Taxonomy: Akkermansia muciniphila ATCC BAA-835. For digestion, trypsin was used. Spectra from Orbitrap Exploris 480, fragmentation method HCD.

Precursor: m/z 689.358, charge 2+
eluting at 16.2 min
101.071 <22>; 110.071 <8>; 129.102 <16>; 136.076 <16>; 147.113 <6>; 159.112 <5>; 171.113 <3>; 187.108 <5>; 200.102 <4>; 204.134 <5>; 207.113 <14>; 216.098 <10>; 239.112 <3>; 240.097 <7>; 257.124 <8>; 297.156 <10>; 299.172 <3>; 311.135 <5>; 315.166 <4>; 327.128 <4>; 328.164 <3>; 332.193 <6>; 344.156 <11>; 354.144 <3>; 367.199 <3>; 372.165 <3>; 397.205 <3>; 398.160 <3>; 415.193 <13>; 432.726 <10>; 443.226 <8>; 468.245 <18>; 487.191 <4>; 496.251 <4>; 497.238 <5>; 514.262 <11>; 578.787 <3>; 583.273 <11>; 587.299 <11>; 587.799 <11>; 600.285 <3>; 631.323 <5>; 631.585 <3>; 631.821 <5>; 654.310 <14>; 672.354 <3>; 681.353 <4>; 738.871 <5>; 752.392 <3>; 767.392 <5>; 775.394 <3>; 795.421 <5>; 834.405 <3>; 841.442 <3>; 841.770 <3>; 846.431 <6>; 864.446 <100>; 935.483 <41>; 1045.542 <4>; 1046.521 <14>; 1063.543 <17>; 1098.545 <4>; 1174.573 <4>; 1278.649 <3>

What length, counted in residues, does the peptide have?
Residues: 13.

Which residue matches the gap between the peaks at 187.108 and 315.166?
They sit 128.058 apart, and that matches glutamine (Q) (residue mass 128.059).

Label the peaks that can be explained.
147.113 = y1; 468.245 = y4; 583.273 = y5; 654.310 = y6; 767.392 = y7; 864.446 = y8; 432.726 = y8²⁺; 935.483 = y9; 1063.543 = y10; 187.108 = b2; 315.166 = b3; 443.226 = b4; 514.262 = b5; 129.102 = y1-H2O; 846.431 = y8-H2O; 1046.521 = y10-NH3; 1174.573 = y11-NH3; 587.299 = y11-H2O²⁺; 297.156 = b3-H2O; 496.251 = b5-H2O; 497.238 = b5-NH3; 159.112 = a2; 200.102 = internal QA; 216.098 = internal SQ; 257.124 = internal QQ; 328.164 = internal QQA; 344.156 = internal SQQ; 397.205 = internal PLAD; 415.193 = internal SQQA; 101.071 = imm Q; 136.076 = imm Y; 587.799 = y11-H2O²⁺ 13C

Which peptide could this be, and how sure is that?
  VSQQAPLADGTYK (confidence 0.99)

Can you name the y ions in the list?
y1, y4, y5, y6, y7, y8, y9 and y10.

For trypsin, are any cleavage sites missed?
Missed sites: 0.